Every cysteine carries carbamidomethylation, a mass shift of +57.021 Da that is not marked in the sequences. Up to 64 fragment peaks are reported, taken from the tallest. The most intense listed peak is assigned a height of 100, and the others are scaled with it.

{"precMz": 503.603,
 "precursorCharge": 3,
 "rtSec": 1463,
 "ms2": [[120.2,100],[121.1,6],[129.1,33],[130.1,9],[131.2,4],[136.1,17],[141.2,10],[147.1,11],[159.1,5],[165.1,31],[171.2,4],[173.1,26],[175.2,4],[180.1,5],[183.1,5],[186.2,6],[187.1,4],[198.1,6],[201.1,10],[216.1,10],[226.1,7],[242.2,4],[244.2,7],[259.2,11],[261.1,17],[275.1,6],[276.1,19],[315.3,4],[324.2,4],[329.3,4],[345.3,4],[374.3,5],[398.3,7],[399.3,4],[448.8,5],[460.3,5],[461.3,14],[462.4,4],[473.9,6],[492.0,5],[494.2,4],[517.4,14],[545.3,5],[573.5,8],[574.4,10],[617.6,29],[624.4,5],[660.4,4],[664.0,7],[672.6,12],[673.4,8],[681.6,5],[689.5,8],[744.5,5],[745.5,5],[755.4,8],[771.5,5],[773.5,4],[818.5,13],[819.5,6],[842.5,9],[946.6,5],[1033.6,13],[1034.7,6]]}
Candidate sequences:
  FQSISKEDISLNK (prob. 50%)
  FQSISKEDLSLNK (prob. 50%)
Observed mass: 1507.787 Da
Peak labels (best match):
  120.2 imm. F
  129.1 y1-H2O
  617.6 y11++
  276.1 b2
  261.1 y2
  517.4 y9++
  461.3 y4
  818.5 y7
  1033.6 y9
  259.2 b2-NH3
  147.1 y1
  574.4 y5
  689.5 y6
  244.2 y2-NH3
  473.9 y8++
  1034.7 y9 M+1
  819.5 y7 M+1
  374.3 y3
  545.3 b5-H2O
  681.6 y12++
  946.6 y8
  462.4 y4 M+1

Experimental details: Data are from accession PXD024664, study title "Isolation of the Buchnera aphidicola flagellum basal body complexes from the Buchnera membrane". Sample origin: Buchnera aphidicola str. APS (Acyrthosiphon pisum). Conditions of this sample: strain: APS (symbiont of Acyrthosiphon pisum); material: Buchnera cells isolated from pea aphids; host: Acyrthosiphon pisum line LSR1, 4th instar. Digestion was done with trypsin. The measurements were made on Orbitrap Fusion. MS2 resolution: low (0.5 m/z tolerance).